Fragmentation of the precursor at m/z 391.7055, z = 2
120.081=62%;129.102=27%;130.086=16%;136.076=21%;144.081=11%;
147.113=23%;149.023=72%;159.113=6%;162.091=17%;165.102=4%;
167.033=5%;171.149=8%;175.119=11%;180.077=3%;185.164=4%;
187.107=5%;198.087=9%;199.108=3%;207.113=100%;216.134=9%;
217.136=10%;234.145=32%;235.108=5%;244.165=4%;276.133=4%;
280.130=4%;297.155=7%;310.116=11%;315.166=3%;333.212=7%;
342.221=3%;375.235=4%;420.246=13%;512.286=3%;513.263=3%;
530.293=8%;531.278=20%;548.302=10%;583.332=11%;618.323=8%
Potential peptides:
1. SFQSVSK (high)
Modified residues: none; Elemental formula: C34H55N9O12; Calculated monoisotopic mass: 781.3970 Da; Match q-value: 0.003; Source protein: Chaperone protein HtpG (htpG, B4F1Q3); Location: 479-485; Precursor neutral mass: 781.396 Da; Stretches of unproven order: S1-F2
Annotation:
120.081  immonium F
129.102  y1-H2O
130.086  y1-NH3
147.113  y1
159.113  internal SV-CO
187.107  internal SV
207.113  a2
216.134  y2-H2O
234.145  y2
235.108  b2
276.133  internal FQ
297.155  internal QSV-H2O
315.166  internal QSV
333.212  y3
420.246  y4
530.293  y5-H2O
531.278  y5-NH3
548.302  y5

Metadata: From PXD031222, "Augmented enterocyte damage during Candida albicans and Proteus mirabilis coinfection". Organisms in this study: Candida albicans and Proteus mirabilis HI4320. Sample details: strain: HI4320; medium: KBM cell culture medium; treatment: none (unconditioned medium); time: 5 h. Digestion protease: trypsin. The spectra were recorded on Q Exactive HF.